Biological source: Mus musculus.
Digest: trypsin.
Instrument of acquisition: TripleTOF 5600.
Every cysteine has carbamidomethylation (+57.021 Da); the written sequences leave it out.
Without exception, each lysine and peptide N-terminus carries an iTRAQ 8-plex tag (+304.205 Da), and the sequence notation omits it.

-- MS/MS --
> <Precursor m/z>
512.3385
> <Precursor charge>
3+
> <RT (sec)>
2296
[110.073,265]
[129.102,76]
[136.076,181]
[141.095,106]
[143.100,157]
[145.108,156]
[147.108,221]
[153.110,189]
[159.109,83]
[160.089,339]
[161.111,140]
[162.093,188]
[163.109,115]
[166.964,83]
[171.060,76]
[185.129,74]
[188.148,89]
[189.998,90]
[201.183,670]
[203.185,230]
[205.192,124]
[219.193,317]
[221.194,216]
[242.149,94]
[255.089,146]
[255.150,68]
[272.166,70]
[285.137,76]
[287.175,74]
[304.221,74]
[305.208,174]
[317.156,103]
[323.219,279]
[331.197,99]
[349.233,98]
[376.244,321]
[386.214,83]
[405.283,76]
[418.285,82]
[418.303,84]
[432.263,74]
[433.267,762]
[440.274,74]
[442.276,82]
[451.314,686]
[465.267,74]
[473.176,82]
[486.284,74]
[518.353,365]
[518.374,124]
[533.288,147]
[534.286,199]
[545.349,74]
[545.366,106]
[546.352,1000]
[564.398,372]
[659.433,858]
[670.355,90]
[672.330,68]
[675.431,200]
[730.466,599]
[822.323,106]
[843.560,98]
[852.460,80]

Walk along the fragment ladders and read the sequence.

The precursor appears at m/z 512.3385 with charge 3+; its neutral mass is 1533.994 Da.

b ladder, read from the N-terminal end, beginning with a proton (1.007):
b1 376.244: +375.237 = A with the terminal +304.21
b2 433.267: +57.023 = G
b3 546.352: +113.085 = L/I
b4 659.433: +113.081 = L/I
b5 730.466: +71.033 = A
b6 843.560: +113.094 = L/I
From the final b ion to the whole peptide (MH+ minus water): 673.43 = an unread stretch

The steps fix AGLLAL[673.43 Da], where a mass stands for residues that they leave open. Read L as L or I.

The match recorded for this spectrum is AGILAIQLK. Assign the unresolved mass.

QLK(+304.21) accounts for the 673.43 gap (calc. 673.443).
The whole peptide comes to 1534.007 Da, against 1533.994 measured.

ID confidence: 0.99
Explained peaks:
b3 546.352
b4 659.433
b2 433.267
y1 451.314
b5 730.466
y2 564.398
a3 518.353
b1 376.244
y3-NH3 675.431
intact tag 305.208
b6 843.560
internal IQ 242.149
internal LA 185.129